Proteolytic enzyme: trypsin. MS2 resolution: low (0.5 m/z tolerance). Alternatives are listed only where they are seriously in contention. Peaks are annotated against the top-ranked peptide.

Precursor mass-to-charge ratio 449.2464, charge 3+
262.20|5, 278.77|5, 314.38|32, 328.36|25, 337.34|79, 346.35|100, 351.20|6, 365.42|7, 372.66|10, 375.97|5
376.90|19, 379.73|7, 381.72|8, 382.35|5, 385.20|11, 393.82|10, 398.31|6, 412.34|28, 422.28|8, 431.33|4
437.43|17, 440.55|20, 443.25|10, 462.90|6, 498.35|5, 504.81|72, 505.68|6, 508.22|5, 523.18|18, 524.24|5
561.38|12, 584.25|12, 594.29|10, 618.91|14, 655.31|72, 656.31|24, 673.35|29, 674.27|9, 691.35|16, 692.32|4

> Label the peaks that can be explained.
ion	m/z
y3 +FGK	351.20
y4 +A	422.28
y5 +T	523.18
y5^2+	262.20
y6 +A	594.29
y7 +P	691.35
y7^2+	346.35
y8^2+ +A	381.72
y9^2+ +V	431.33
b5	584.25
b6 +A	655.31
b6^2+	328.36
b7^2+ +P	376.90
b8^2+ +A	412.34
b9^2+ +T	462.90
b10^2+ +A	498.35
y7-H2O	673.35
y7-H2O^2+	337.34
prec-H2O^3+	443.25
y5 M+1	524.24
b6 M+1	656.31
y7-H2O M+1	674.27
y7 M+1	692.32

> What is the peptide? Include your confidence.
FSHIVAPATAFGK (confidence 0.99)

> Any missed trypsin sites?
None present.

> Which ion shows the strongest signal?
That's y7^2+ at m/z 346.35, in other words the last 7 residues (PATAFGK), charge 2+.

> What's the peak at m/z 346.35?
Peak m/z 346.35 -> y7^2+: the last 7 residues (PATAFGK), charge 2+.